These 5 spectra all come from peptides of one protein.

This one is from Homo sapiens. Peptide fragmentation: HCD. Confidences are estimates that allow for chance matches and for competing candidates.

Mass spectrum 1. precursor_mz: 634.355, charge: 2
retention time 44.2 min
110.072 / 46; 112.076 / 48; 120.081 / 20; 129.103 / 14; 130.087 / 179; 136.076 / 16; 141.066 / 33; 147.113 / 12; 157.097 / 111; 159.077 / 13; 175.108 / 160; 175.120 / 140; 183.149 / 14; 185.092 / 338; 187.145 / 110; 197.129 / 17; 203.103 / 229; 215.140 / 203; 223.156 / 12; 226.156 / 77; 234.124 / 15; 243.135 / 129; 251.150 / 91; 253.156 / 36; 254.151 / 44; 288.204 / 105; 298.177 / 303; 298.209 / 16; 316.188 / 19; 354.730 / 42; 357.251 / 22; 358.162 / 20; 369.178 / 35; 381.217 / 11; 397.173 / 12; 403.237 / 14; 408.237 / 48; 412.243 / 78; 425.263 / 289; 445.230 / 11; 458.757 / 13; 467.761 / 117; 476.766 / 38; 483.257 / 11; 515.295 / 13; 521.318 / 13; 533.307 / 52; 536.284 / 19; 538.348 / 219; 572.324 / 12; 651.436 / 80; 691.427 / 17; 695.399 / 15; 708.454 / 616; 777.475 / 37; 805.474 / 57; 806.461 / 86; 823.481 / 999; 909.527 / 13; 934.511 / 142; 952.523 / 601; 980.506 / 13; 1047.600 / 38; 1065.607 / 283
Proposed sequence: TTLEN(+0.98)GLIHLR
Conf.: confident
Matched peaks: 823.481 [y7] | 708.454 [y6] | 952.523 [y8] | 185.092 [b2-H2O] | 298.177 [b3-H2O] | 425.263 [y3] | 1065.607 [y9] | 203.103 [b2] | 538.348 [y4] | 215.140 [int. TL] | 175.108 [a2] | 934.511 [y8-H2O] | 175.120 [y1] | 243.135 [int. LE] | 467.761 [y8-H2O++] | 187.145 [int. TL-CO] | 288.204 [y2] | 251.150 [int. IH] | 806.461 [y7-NH3] | 651.436 [y5] | 412.243 [y7++] | 533.307 [y9++] | 408.237 [y3-NH3] | 110.072 [imm. H] | 354.730 [y6++] | 476.766 [y8++] | 1047.600 [y9-H2O] | 358.162 [int. LEN(+0.98)] | 316.188 [b3] | 197.129 [int. TL-H2O] | 691.427 [y6-NH3] | 980.506 [b9] | 521.318 [y4-NH3] | 223.156 [int. IH-CO] | 445.230 [b4]

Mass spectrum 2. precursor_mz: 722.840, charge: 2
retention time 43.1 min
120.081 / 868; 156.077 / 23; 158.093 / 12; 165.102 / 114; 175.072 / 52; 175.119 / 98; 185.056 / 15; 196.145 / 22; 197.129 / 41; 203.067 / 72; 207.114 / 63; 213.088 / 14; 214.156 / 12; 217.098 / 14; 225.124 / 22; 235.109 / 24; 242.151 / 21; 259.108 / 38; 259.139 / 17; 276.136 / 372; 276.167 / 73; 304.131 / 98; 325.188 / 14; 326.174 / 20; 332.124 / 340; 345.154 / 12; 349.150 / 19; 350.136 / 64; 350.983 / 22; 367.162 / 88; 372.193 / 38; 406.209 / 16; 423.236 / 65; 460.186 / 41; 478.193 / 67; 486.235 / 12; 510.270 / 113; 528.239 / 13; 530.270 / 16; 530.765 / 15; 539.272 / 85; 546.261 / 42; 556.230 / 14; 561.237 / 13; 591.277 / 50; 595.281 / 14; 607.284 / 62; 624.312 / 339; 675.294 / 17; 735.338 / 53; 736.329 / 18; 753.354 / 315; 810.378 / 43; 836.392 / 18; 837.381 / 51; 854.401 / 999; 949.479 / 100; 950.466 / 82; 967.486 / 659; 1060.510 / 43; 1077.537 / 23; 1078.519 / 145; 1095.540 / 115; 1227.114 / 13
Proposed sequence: DSFQLTENSFTR
Conf.: confident
Matched peaks: 854.401 [y7] | 120.081 [imm. F] | 967.486 [y8] | 276.136 [int. FQ] | 332.124 [b3-H2O] | 624.312 [y5] | 753.354 [y6] | 1078.519 [y9-NH3] | 1095.540 [y9] | 510.270 [y4] | 949.479 [y8-H2O] | 175.119 [y1] | 539.272 [y9-H2O++] | 950.466 [y8-NH3] | 276.167 [y2] | 203.067 [b2] | 478.193 [b4] | 423.236 [y3] | 350.136 [b3] | 207.114 [int. SF-CO] | 607.284 [y5-NH3] | 735.338 [y6-H2O] | 175.072 [a2] | 837.381 [y7-NH3] | 591.277 [b5] | 460.186 [b4-H2O] | 235.109 [int. SF] | 1077.537 [y9-H2O] | 242.151 [int. QL] | 349.150 [int. NSF] | 836.392 [y7-H2O] | 736.329 [y6-NH3] | 675.294 [b6-NH3] | 259.139 [y2-NH3] | 406.209 [y3-NH3] | 185.056 [b2-H2O] | 217.098 [int. SF-H2O] | 214.156 [int. QL-CO] | 158.093 [y1-NH3]

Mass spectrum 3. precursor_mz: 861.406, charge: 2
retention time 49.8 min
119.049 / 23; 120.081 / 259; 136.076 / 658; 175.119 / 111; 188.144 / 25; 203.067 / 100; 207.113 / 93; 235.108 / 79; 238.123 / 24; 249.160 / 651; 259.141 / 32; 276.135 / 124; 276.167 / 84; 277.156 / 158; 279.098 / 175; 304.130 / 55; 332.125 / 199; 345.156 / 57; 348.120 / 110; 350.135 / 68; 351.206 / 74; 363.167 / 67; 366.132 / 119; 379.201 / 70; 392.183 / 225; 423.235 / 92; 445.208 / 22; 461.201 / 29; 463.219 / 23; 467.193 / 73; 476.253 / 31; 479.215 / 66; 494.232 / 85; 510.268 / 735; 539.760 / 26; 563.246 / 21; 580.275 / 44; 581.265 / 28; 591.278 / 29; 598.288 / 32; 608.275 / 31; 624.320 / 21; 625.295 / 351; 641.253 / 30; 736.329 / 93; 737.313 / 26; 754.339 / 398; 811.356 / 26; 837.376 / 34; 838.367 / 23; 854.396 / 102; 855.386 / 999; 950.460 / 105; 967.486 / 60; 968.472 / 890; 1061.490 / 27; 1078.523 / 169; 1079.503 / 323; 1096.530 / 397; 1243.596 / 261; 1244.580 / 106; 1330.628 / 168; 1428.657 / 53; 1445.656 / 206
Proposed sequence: LYDSFQLTEN(+0.98)SFTR
Conf.: confident
Matched peaks: 855.386 [y7] | 968.472 [b8] | 510.268 [y4] | 136.076 [imm. Y] | 249.160 [a2] | 754.339 [b6] | 1096.530 [y9] | 625.295 [y5] | 1079.503 [b9-H2O] | 1243.596 [y10] | 120.081 [imm. F] | 392.183 [b3] | 1445.656 [y12] | 332.125 [int. DSF-H2O] | 279.098 [int. YD] | 1078.523 [y9-H2O] | 1330.628 [y11] | 277.156 [b2] | 276.135 [int. FQ] | 366.132 [int. YDS] | 175.119 [y1] | 348.120 [int. YDS-H2O] | 950.460 [b8-H2O] | 203.067 [int. DS] | 736.329 [b6-H2O] | 207.113 [int. SF-CO] | 423.235 [y3] | 276.167 [y2] | 235.108 [int. SF] | 350.135 [int. DSF] | 363.167 [int. SFQ] | 479.215 [b4] | 345.156 [int. SFQ-H2O] | 837.376 [y7-H2O] | 608.275 [b5-H2O] | 476.253 [int. SFQL] | 461.201 [b4-H2O] | 737.313 [b6-NH3] | 539.760 [y9-H2O++]

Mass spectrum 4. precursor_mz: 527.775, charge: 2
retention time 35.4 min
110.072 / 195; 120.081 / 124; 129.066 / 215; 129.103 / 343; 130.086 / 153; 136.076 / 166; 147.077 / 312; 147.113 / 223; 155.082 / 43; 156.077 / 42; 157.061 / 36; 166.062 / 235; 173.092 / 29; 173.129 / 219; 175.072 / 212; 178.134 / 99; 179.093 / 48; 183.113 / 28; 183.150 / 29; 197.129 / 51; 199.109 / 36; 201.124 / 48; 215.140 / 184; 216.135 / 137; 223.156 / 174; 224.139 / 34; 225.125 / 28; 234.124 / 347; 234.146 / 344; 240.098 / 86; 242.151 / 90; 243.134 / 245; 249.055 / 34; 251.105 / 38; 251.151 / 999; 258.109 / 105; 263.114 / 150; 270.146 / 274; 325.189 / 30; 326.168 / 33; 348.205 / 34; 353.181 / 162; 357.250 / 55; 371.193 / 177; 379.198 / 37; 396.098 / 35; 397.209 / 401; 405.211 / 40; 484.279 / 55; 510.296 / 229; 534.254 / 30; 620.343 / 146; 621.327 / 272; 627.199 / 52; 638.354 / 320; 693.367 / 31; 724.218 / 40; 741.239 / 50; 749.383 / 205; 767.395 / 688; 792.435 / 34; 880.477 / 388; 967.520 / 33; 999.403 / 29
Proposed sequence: SSLEQLYSK
Conf.: confident
Matched peaks: 767.395 [y6] | 397.209 [y3] | 880.477 [y7] | 234.146 [y2] | 129.103 [y1-H2O] | 638.354 [y5] | 147.077 [a2] | 270.146 [b3-H2O] | 621.327 [y5-NH3] | 243.134 [int. LE] | 510.296 [y4] | 147.113 [y1] | 173.129 [int. SL-CO] | 175.072 [b2] | 749.383 [y6-H2O] | 215.140 [int. LE-CO] | 371.193 [int. LEQ] | 136.076 [imm. Y] | 353.181 [int. LEQ-H2O] | 130.086 [y1-NH3] | 620.343 [y5-H2O] | 216.135 [y2-H2O] | 258.109 [int. EQ] | 242.151 [int. QL] | 240.098 [int. EQ-H2O] | 484.279 [int. LEQL] | 201.124 [int. SL] | 251.105 [int. YS] | 379.198 [y3-H2O] | 157.061 [b2-H2O] | 967.520 [y8] | 534.254 [int. EQLY] | 225.125 [int. LE-H2O] | 183.113 [int. SL-H2O]

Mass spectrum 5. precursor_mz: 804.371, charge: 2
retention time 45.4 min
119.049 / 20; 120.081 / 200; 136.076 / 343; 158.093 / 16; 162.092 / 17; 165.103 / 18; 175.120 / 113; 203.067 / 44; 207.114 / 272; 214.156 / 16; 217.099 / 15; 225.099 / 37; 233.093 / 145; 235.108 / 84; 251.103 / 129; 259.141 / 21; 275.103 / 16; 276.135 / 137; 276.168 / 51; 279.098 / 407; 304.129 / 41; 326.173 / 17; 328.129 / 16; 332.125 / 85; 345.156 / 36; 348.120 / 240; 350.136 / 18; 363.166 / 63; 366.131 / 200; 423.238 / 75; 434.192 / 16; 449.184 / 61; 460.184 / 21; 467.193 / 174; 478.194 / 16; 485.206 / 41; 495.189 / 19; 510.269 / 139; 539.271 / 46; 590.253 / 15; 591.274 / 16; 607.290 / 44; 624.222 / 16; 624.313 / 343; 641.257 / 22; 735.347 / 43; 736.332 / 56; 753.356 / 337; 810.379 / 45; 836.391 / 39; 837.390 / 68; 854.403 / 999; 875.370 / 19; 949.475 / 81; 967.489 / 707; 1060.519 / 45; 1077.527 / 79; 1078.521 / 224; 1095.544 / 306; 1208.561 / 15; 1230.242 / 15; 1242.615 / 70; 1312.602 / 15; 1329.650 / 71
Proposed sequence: YDSFQLTENSFTR
Conf.: confident
Matched peaks: 854.403 [y7] | 967.489 [y8] | 279.098 [b2] | 624.313 [y5] | 136.076 [imm. Y] | 753.356 [y6] | 1095.544 [y9] | 207.114 [int. SF-CO] | 348.120 [b3-H2O] | 1078.521 [y9-NH3] | 120.081 [imm. F] | 366.131 [b3] | 510.269 [y4] | 276.135 [int. FQ] | 251.103 [a2] | 175.120 [y1] | 332.125 [int. DSF-H2O] | 235.108 [int. SF] | 949.475 [y8-H2O] | 1077.527 [y9-H2O] | 423.238 [y3] | 1329.650 [y11] | 1242.615 [y10] | 363.166 [int. SFQ] | 736.332 [b6-H2O] | 276.168 [y2] | 539.271 [y9-H2O++] | 607.290 [y5-NH3] | 203.067 [int. DS] | 735.347 [y6-H2O] | 836.391 [y7-H2O] | 345.156 [int. SFQ-H2O] | 641.257 [b5] | 259.141 [y2-NH3] | 495.189 [b4-H2O] | 350.136 [int. DSF] | 158.093 [y1-NH3] | 478.194 [int. DSFQ] | 217.099 [int. SF-H2O]

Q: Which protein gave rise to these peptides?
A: DNA polymerase subunit gamma-2 (POLG2, Q9UHN1).

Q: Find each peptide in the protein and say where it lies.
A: LYDSFQLTENSFTR (350-363), YDSFQLTENSFTR (351-363), DSFQLTENSFTR (352-363), SSLEQLYSK (423-431), TTLENGLIHLR (446-456).

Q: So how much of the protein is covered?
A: The peptides cover 34 of the 485 residues, i.e. 7%.